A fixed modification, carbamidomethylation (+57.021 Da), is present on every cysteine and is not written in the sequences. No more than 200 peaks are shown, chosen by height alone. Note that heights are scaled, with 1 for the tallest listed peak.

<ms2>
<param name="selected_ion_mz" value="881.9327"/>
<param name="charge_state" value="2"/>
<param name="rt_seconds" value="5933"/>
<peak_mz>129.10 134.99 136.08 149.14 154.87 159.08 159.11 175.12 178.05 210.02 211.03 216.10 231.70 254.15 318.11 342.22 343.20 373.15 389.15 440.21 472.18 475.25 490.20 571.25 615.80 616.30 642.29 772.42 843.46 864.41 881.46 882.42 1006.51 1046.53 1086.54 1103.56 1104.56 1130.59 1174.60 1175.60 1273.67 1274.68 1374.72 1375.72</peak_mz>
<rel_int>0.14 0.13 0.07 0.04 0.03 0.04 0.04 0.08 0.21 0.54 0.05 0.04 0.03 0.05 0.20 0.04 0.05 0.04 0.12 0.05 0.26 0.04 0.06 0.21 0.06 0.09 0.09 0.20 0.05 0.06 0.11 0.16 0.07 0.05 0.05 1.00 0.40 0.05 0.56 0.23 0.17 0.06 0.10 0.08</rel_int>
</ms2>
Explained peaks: 175.12 (y1), 475.25 (y3), 772.42 (y6), 843.46 (y7), 1006.51 (y8), 1103.56 (y9), 1174.60 (y10), 1273.67 (y11), 1374.72 (y12), 318.11 (b3), 389.15 (b4), 490.20 (b5), 1086.54 (y9-NH3), 472.18 (b5-H2O), 571.25 (b6-H2O), 642.29 (b7-H2O), 159.08 (a2), 343.20 (internal ATVA), 136.08 (imm(Y)), 1104.56 (y9 isotope), 1175.60 (y10 isotope), 1274.68 (y11 isotope), 1375.72 (y12 isotope)
Best candidate: DAMATVAPYAPVTYHR
Confidence: confident, 99%
Mods: none; Calculated monoisotopic mass: 1761.8508 Da; Error: +0.0 ppm; Share of listed intensity explained: 67%; Precursor neutral mass: 1761.851 Da

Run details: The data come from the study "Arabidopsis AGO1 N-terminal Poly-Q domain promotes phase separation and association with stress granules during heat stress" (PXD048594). Taxon: Arabidopsis thaliana. Sample details: material: seedlings, GFP immunoprecipitate. Digestion: trypsin. The instrument used was Q Exactive Plus.